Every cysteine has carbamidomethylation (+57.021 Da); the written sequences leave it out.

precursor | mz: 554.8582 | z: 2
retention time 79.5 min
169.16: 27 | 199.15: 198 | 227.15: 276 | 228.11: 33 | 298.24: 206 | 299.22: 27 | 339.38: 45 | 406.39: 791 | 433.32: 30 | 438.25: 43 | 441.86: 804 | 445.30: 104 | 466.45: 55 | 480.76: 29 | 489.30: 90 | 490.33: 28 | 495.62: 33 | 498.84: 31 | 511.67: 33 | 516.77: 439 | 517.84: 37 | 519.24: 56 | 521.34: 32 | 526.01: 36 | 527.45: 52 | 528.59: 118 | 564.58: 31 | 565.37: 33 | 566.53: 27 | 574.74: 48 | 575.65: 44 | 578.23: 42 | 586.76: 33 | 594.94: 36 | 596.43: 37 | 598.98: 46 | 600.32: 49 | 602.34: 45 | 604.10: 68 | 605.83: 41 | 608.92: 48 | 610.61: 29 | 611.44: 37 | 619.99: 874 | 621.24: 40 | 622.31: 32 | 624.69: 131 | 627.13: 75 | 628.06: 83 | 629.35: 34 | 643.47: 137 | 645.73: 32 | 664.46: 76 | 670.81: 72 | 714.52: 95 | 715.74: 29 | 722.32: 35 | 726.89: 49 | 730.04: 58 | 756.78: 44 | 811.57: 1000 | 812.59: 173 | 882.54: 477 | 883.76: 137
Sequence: IIAPAVVKANL (confidence 0.99)
Modified residues: none; Chemical formula: C52H93N13O13; Calculated monoisotopic mass: 1107.7016 Da; Matched intensity: 56%; Protein: Enolase 1-1 (eno101, P40370); Organism: Schizosaccharomyces pombe; Observed mass: 1107.702 Da; Cleavage: one end was not made by the enzyme; Residues whose order the peaks leave open: K8-N10
Matched peaks: 811.57 = y8 | 441.86 = y9 2+ | 406.39 = y8 2+ | 882.54 = y9 | 227.15 = b2 | 298.24 = b3 | 199.15 = a2 | 812.59 = y8 iso1 | 643.47 = y6 | 445.30 = y4 | 714.52 = y7 | 489.30 = b10 2+ | 664.46 = b7 | 466.45 = b5 | 565.37 = b6

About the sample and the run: The sample is from Schizosaccharomyces pombe OY26. Enzyme used for proteolysis: Asp-N. Run on LTQ Orbitrap Elite, fragmented with CID. Fragment m/z values are accurate only to about 0.5.